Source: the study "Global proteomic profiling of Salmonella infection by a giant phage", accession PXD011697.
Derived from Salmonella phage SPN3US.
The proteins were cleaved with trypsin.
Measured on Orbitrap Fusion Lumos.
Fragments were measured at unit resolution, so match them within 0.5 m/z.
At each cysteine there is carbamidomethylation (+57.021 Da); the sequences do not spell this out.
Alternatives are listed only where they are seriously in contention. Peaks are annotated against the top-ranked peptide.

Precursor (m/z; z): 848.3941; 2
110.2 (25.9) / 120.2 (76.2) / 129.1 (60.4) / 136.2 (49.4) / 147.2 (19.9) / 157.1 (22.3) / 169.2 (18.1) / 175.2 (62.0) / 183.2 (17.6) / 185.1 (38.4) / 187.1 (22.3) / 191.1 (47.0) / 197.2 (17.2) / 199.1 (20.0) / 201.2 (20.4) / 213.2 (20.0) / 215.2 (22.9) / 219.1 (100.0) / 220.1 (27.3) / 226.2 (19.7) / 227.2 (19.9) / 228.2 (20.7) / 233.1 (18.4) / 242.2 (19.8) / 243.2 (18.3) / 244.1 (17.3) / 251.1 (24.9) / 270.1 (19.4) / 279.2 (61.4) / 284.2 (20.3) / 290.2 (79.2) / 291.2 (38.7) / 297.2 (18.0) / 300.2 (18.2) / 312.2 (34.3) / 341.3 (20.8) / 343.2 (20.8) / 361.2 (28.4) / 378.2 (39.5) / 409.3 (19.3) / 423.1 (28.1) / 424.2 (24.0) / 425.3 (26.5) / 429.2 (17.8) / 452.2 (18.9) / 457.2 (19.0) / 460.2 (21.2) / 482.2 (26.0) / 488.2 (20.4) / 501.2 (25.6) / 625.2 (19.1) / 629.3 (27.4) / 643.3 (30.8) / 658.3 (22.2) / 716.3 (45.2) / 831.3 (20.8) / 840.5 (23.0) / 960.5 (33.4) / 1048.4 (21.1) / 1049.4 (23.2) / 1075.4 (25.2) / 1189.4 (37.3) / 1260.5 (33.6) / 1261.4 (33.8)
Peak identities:
120.2: Imm-F
136.2: Imm-Y
157.1: y1-H2O
175.2: y1
191.1: a2
201.2: b2-H2O
219.1: b2
290.2: b3
409.3: a4
423.1: y3
460.2: y7 2+
Peptide candidates:
#1 AFAFPDGAFYADTFR (strong, 90%)
Modified residues: none; Molecular formula: C82H106N18O22; Calculated mass: 1694.7729 Da; Explained intensity: 28%; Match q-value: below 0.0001; Protein: Putative virion structural protein 20 (SPN3US_0167, G5DER0); Organism: Salmonella phage; Precursor neutral mass: 1694.774 Da; Order not shown by the fragments: A1-F2, F4-A8, F9-D12, T13-F14